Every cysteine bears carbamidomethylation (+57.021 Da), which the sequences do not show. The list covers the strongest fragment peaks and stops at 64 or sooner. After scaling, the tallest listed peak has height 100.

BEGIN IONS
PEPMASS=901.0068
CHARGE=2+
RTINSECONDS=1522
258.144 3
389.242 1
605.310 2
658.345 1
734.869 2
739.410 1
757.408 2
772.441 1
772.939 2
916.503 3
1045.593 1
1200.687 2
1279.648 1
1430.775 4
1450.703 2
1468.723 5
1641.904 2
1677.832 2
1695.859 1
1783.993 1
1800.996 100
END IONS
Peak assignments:
b3 258.144
y3 389.242
y5 605.310
b7 658.345
b8-H2O 739.410
b8 757.408
y14²⁺ 772.441
y14²⁺ 13C 772.939
y8 916.503
y11 1200.687
y13 1430.775
precursor 1800.996
First choice: SAVITEGVKPTLSELEK
Est. probability: 99%
Mods: none | Molecular formula: C79H137N19O28 | Theoretical neutral mass: 1799.9880 Da | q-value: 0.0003 | Source protein: Transcription elongation factor SPT5 (Supt5h, O55201) | Protein's organism: Mus musculus | Termini: one end was not made by the enzyme | Residues whose order the peaks leave open: S1-V3, T5-E6, P10-L12, S13-E14, L15-K17

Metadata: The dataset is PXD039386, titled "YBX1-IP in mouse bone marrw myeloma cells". organism=Mus musculus. The sample: material: bone marrow myeloma cells; treatment: immunoprecipitation with anti-YBX1 antibody; extract: YBX1 immunoprecipitate, in-gel trypsin digest. Digestion of the proteins employed trypsin. Acquisition details: instrument Q Exactive HF, fragmentation CID.